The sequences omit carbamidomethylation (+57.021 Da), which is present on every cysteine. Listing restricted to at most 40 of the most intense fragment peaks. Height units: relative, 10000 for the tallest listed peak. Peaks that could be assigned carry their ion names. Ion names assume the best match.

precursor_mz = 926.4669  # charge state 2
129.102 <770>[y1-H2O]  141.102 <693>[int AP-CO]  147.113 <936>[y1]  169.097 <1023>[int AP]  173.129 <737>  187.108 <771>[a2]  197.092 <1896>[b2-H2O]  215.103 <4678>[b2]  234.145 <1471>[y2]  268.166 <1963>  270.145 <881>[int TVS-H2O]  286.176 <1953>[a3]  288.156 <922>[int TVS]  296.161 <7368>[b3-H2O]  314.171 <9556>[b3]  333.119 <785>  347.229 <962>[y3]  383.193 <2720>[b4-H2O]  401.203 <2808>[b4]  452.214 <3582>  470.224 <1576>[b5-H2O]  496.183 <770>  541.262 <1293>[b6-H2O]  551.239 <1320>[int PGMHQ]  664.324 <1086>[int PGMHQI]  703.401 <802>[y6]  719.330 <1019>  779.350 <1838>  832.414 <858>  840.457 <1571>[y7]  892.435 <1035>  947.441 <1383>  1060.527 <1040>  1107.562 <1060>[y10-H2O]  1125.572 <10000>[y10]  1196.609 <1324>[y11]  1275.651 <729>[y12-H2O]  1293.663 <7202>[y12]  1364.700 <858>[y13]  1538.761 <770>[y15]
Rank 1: [Acetyl]-ATVSSAPAPGMHQIDLSK (0.99)
Theoretical neutral mass: 1850.9196 Da
Cleavages seen: 12 of 17
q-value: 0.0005
Order not fixed by the main ion series: A1-T2, P9-M11, Q13-D15

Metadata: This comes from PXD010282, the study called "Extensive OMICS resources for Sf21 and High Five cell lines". Species in the dataset: Spodoptera frugiperda and Trichoplusia ni. Recorded for this sample: strain: Sf21; material: cells; extract: tryptic peptides, high pH reversed-phase prefractionated; method: MaxQuant Andromeda peak list, HCD FTMS. The proteins had been digested by trypsin. Fragment peaks have been charge-reduced to 1+ wherever their charge could be determined.